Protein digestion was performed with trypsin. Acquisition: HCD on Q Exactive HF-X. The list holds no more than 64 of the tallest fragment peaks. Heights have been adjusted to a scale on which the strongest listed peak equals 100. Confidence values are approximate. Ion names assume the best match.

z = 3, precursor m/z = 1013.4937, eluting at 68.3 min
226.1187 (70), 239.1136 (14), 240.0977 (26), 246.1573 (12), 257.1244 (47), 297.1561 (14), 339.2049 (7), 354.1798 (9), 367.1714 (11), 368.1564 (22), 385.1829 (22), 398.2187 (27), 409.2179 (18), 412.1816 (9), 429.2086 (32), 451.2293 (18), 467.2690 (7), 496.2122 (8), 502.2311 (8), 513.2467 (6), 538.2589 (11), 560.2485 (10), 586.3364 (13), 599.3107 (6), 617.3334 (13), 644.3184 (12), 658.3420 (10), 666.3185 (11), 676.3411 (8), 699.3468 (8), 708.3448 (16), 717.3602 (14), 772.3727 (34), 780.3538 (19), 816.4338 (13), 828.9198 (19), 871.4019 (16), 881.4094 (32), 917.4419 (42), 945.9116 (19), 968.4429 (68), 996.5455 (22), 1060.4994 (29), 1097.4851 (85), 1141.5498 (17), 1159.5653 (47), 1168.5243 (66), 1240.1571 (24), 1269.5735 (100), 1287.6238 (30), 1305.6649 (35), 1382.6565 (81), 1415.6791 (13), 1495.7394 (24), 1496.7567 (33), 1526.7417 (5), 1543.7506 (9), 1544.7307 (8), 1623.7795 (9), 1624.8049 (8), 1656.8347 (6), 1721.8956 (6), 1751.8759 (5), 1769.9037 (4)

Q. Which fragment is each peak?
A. 246.1573 [y(2)]; 409.2179 [y(3)]; 538.2589 [y(4)]; 666.3185 [y(5)]; 780.3538 [y(6)]; 881.4094 [y(7)]; 968.4429 [y(8)]; 1097.4851 [y(9)]; 1168.5243 [y(10)]; 1269.5735 [y(11)]; 1382.6565 [y(12)]; 1495.7394 [y(13)]; 1623.7795 [y(14)]; 1751.8759 [y(15)]; 502.2311 [b(5)]; 717.3602 [b(7)]; 816.4338 [b(8)]; 1060.4994 [b(10)]; 1159.5653 [b(11)]; 1287.6238 [b(12)]; 644.3184 [b(12)^2]; 1415.6791 [b(13)]; 708.3448 [b(13)^2]; 1543.7506 [b(14)]; 772.3727 [b(14)^2]; 1656.8347 [b(15)]; 828.9198 [b(15)^2]; 1769.9037 [b(16)]; 699.3468 [b(7)-H2O]; 1141.5498 [b(11)-H2O]; 257.1244 [QQ internal]; 385.1829 [QQQ internal]

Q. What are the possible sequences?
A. VAMAEKSVEDVQQQILTAESTNQEYAR - almost certain, 99%

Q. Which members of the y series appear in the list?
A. y2, y3, y4, y5, y6, y7, y8, y9, y10, y11, y12, y13, y14 and y15.

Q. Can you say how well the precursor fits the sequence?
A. Error -2.3 ppm vs. calculated m/z 1013.4960.